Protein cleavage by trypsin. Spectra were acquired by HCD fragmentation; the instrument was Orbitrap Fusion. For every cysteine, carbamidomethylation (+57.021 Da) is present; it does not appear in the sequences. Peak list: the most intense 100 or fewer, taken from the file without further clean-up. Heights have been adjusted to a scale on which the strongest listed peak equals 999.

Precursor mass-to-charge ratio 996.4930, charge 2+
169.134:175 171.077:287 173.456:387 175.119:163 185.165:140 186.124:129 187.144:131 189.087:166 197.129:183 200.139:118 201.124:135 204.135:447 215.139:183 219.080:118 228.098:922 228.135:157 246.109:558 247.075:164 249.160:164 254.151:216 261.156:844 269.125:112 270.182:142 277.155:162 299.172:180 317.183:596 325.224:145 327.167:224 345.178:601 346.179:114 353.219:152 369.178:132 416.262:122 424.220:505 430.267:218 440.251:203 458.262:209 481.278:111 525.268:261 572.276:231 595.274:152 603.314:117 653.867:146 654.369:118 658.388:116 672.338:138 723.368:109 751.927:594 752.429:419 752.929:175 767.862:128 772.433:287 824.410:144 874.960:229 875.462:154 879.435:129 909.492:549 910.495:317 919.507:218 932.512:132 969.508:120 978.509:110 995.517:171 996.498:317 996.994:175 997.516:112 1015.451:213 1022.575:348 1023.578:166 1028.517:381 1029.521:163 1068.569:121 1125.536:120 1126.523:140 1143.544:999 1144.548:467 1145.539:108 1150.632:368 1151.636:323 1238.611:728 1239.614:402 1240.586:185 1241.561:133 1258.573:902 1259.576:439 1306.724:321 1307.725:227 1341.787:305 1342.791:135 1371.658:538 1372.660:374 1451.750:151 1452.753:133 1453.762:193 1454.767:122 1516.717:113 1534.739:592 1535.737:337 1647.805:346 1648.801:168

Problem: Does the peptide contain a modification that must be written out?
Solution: Yes, it bears deamidation on N8.

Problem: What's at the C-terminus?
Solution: Residue: lysine (K).

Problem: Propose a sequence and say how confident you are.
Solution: STGVLYLN[+0.9840]DREAFTYGGK
Confidence: 0.99

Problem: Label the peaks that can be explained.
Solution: {"171.077": "b2-18", "186.124": "y2-18", "189.087": "b2", "204.135": "y2", "228.098": "b3-18", "246.109": "b3", "249.160": "LY-28 internal", "261.156": "y3", "270.182": "GVL internal", "277.155": "LY internal", "317.183": "a4", "327.167": "b4-18", "345.178": "b4", "346.179": "b4 iso1", "424.220": "y4", "430.267": "a5", "440.251": "b5-18", "458.262": "b5", "525.268": "y5", "572.276": "y10^2", "603.314": "b6-18", "672.338": "y6", "767.862": "y13^2", "824.410": "y14^2", "1028.517": "y9", "1029.521": "y9 iso1", "1125.536": "y10-18", "1126.523": "y10-17", "1143.544": "y10", "1144.548": "y10 iso1", "1258.573": "y11", "1259.576": "y11 iso1", "1371.658": "y12", "1372.660": "y12 iso1", "1516.717": "y13-18", "1647.805": "y14", "1648.801": "y14 iso1"}